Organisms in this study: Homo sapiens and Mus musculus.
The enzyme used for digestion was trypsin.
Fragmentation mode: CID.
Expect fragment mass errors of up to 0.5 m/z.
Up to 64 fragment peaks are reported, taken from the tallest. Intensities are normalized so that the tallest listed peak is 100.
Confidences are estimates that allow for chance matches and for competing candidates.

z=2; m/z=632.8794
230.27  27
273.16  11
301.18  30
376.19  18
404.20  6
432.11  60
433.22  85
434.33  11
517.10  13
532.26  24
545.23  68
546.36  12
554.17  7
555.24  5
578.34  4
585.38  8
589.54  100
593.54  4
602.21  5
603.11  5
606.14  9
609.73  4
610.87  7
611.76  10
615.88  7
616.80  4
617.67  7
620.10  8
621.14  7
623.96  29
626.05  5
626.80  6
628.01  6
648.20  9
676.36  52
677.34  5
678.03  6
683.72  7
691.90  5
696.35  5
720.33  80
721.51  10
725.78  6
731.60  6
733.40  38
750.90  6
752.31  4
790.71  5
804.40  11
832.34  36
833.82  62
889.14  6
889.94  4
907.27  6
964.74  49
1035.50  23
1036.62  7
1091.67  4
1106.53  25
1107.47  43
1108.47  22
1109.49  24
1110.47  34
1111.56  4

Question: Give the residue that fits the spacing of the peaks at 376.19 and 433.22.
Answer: gap=57.03; residue=glycine (G); residue mass=57.02

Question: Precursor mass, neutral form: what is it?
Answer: Mass (neutral) 1263.744 Da, computed as (m/z − 1.00728) × 2.

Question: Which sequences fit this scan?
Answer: (+229.16)-AMLMGVGK(+229.16)
Certainty: 0.99
Also possible: -

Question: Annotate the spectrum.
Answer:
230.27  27 ?
273.16  11 a1+
301.18  30 b1+
376.19  18 y1+
404.20  6 a2+
432.11  60 b2+
433.22  85 y2+
434.33  11 y2+ isotope
517.10  13 ?
532.26  24 y3+
545.23  68 b3+
546.36  12 b3+ isotope
554.17  7 ?
555.24  5 ?
578.34  4 ?
585.38  8 ?
589.54  100 ?
593.54  4 ?
602.21  5 ?
603.11  5 ?
606.14  9 ?
609.73  4 ?
610.87  7 ?
611.76  10 ?
615.88  7 ?
616.80  4 ?
617.67  7 ?
620.10  8 ?
621.14  7 ?
623.96  29 precursor-H2O++
626.05  5 ?
626.80  6 ?
628.01  6 ?
648.20  9 ?
676.36  52 b4+
677.34  5 b4+ isotope
678.03  6 ?
683.72  7 ?
691.90  5 ?
696.35  5 ?
720.33  80 y5+
721.51  10 y5+ isotope
725.78  6 ?
731.60  6 ?
733.40  38 b5+
750.90  6 ?
752.31  4 ?
790.71  5 ?
804.40  11 a6+
832.34  36 b6+
833.82  62 ?
889.14  6 ?
889.94  4 ?
907.27  6 ?
964.74  49 ?
1035.50  23 ?
1036.62  7 ?
1091.67  4 ?
1106.53  25 ?
1107.47  43 ?
1108.47  22 ?
1109.49  24 ?
1110.47  34 ?
1111.56  4 ?

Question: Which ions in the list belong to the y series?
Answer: y1, y2, y3 and y5.